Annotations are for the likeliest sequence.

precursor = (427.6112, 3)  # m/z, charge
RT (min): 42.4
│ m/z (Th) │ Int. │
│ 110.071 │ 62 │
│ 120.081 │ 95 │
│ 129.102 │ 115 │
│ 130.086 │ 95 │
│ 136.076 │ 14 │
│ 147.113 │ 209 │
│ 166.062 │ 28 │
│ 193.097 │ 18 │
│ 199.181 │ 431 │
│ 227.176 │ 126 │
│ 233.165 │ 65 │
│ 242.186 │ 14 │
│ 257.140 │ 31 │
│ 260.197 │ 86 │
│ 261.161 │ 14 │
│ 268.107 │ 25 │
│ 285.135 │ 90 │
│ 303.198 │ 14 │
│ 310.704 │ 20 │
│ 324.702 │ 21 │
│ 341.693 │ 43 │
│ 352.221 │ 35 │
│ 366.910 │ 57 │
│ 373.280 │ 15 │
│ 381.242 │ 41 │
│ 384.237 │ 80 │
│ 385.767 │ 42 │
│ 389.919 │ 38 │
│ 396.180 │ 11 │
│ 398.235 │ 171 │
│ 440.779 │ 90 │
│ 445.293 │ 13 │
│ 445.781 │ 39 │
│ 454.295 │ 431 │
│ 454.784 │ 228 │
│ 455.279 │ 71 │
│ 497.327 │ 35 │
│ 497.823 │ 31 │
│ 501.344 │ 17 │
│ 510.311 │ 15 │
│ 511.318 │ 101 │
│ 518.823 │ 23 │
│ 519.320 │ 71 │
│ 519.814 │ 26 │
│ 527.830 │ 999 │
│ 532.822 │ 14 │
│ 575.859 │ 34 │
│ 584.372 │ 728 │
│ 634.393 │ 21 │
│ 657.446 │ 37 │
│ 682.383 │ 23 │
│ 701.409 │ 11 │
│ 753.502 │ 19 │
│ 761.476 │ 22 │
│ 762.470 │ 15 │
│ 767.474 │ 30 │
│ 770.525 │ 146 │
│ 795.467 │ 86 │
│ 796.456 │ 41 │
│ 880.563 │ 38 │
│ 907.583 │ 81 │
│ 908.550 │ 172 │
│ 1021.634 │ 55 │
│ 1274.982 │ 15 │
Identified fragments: 110.071 immonium H, 120.081 immonium F, 129.102 y1-H2O, 130.086 y1-NH3, 147.113 y1, 199.181 a2, 227.176 b2, 233.165 LF-CO internal, 242.186 y2-H2O, 257.140 FH-CO internal, 260.197 y2, 261.161 LF internal, 285.135 FH internal, 303.198 y7+++, 352.221 y8+++, 373.280 y3, 385.767 y6++, 389.919 y9+++, 445.781 y7-NH3++, 454.295 y7++, 501.344 y4, 511.318 b8++, 519.320 y8-NH3++, 527.830 y8++, 575.859 y9-NH3++, 584.372 y9++, 657.446 y5, 753.502 y6-NH3, 770.525 y6, 907.583 y7, 908.550 b7, 1021.634 b8
Sequence: LLFHLRQLLK
Confidence: very high
Modified residues: none
Mass error: -0.9 ppm
Bond coverage: 9 of 9
Source protein: Signal transducer and activator of transcription 2 (STAT2, P52630)
Protein positions: 268-277
Neutral mass: 1279.812 Da
Order not fixed by the main ion series: none

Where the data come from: Sample organism: Homo sapiens. The digest was prepared with trypsin. These are HCD spectra.